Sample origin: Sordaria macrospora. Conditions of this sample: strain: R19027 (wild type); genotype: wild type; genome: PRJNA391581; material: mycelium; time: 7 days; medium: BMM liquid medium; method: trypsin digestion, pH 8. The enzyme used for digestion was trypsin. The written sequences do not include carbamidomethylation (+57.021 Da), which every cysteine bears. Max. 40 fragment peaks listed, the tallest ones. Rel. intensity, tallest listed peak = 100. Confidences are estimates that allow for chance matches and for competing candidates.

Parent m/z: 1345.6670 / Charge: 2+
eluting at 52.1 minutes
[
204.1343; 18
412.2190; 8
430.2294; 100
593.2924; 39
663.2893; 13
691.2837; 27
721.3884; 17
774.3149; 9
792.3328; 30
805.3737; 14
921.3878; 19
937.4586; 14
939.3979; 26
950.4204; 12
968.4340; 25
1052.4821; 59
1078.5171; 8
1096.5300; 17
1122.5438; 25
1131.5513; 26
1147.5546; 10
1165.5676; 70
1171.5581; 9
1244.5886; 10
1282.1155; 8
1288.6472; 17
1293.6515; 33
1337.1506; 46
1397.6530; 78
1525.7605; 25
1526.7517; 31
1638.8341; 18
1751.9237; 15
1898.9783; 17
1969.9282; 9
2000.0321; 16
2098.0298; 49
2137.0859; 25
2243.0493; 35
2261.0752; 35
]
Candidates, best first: {"DYFGAHTFLIKPEYASEKYPEGK": 0.99}
Monoisotopic mass: 2689.3064 Da
Error: +4.8 ppm
Bonds covered: 13 of 22
Protein match: 6-phosphogluconate dehydrogenase, decarboxylating (SMACR_02832, A0A8S9A005)
Position in protein: 450-472
Organism: Sordaria macrospora
Precursor neutral mass: 2689.319 Da
Stretches of unproven order: D1-A5, P12-E13, Y14-A15, S16-E17, P20-E21, G22-K23
Peak labels:
[
204.1343; 18 (y2)
412.2190; 8 (y4-H2O)
430.2294; 100 (y4)
593.2924; 39 (y5)
663.2893; 13 (a6)
691.2837; 27 (b6)
721.3884; 17 (y6)
774.3149; 9 (b7-H2O)
792.3328; 30 (b7)
805.3737; 14 (?)
921.3878; 19 (b8-H2O)
937.4586; 14 (y8)
939.3979; 26 (b8)
950.4204; 12 (?)
968.4340; 25 (?)
1052.4821; 59 (b9)
1078.5171; 8 (?)
1096.5300; 17 (?)
1122.5438; 25 (b19-NH3++)
1131.5513; 26 (?)
1147.5546; 10 (b10-H2O)
1165.5676; 70 (b10)
1171.5581; 9 (y10)
1244.5886; 10 (?)
1282.1155; 8 (?)
1288.6472; 17 (?)
1293.6515; 33 (b11)
1337.1506; 46 (p-NH3++)
1397.6530; 78 (y12)
1525.7605; 25 (y13)
1526.7517; 31 (y13 isotope)
1638.8341; 18 (y14)
1751.9237; 15 (y15)
1898.9783; 17 (y16)
1969.9282; 9 (b17)
2000.0321; 16 (y17)
2098.0298; 49 (b18)
2137.0859; 25 (y18)
2243.0493; 35 (b19-H2O)
2261.0752; 35 (b19)
]